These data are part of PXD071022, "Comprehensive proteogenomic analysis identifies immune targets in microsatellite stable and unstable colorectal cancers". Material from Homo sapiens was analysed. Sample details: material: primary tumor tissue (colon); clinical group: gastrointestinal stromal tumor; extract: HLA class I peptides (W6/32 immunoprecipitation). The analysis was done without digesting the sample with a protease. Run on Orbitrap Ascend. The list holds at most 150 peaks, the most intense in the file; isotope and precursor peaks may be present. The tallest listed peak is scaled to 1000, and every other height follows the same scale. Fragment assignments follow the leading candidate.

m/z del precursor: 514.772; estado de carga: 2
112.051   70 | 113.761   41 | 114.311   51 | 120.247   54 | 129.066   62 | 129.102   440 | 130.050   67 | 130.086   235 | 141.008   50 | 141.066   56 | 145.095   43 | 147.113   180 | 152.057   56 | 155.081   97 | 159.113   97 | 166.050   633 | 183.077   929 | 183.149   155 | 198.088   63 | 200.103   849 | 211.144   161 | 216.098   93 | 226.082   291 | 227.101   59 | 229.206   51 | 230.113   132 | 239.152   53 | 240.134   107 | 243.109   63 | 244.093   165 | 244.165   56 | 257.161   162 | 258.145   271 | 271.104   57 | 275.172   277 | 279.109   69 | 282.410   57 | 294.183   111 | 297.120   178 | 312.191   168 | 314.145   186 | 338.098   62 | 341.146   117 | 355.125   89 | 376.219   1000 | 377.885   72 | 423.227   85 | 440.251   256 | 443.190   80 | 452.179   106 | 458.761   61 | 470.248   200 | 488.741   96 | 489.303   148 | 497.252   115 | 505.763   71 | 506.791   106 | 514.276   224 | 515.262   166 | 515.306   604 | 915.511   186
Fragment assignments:
y1-H2O	129.102
y1-NH3	130.086
y1	147.113
b2-NH3	183.077
PL-CO internal	183.149
b2	200.103
PL internal	211.144
NE-CO internal	216.098
NE-H2O internal	226.082
EP internal	227.101
TQ internal	230.113
QN internal	243.109
NE internal	244.093
y2-H2O	257.161
y2-NH3	258.145
y2	275.172
PLT-H2O internal	294.183
b3-NH3	297.120
PLT internal	312.191
b3	314.145
NEP internal	341.146
y3	376.219
PLTQ internal	440.251
b4	443.190
y8-H2O²⁺	470.248
y4	489.303
parent-H2O²⁺	505.763
Sequence: AQNEPLTQK
ID confidence: 99%
Molecular formula: C43H73N13O16; Matched intensity: 64%; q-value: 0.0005; Source protein: SR-related and CTD-associated factor 4 (SCAF4, O95104); Protein's organism: Homo sapiens; Order not fixed by the main ion series: A1-Q2